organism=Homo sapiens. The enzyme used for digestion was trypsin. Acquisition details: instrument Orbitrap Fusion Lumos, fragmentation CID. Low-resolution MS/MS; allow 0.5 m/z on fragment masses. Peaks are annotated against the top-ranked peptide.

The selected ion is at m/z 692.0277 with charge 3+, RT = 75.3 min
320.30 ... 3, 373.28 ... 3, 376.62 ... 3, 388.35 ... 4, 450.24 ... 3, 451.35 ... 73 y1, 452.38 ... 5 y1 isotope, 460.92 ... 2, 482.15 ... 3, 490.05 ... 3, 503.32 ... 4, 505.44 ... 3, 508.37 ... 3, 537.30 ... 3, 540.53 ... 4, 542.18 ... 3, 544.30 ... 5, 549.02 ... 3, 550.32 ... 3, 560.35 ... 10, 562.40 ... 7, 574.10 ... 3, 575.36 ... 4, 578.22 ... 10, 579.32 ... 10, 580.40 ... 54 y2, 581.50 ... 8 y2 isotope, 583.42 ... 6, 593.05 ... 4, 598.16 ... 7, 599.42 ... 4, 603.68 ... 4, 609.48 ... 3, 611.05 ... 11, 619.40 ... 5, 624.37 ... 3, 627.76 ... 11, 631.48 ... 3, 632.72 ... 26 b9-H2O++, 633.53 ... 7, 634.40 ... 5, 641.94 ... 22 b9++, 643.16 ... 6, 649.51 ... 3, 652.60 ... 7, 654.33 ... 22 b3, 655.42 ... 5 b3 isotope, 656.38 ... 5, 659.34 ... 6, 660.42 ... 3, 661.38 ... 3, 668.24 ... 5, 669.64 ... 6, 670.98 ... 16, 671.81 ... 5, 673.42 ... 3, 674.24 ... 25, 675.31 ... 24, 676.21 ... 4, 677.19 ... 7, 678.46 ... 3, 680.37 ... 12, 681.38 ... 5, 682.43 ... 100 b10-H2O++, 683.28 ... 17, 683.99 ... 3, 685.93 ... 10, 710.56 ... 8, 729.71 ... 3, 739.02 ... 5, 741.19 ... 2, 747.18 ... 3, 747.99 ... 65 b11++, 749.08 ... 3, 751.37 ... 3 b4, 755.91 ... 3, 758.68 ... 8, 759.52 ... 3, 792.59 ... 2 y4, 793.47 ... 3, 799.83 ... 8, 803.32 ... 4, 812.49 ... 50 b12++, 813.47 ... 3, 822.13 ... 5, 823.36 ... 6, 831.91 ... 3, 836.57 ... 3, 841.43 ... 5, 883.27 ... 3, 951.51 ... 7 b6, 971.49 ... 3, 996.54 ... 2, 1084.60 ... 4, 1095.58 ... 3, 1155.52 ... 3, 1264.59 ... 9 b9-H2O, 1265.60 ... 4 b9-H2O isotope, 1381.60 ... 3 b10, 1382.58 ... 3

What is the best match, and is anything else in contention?
- [TMTpro]-C[Methylthio]SLPAEEDSVLEK[TMTpro] (confidence 0.99)

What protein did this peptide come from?
Microtubule-associated protein 4 (MAP4, P27816), residues 635 to 647.

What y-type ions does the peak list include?
y1, y2 and y4.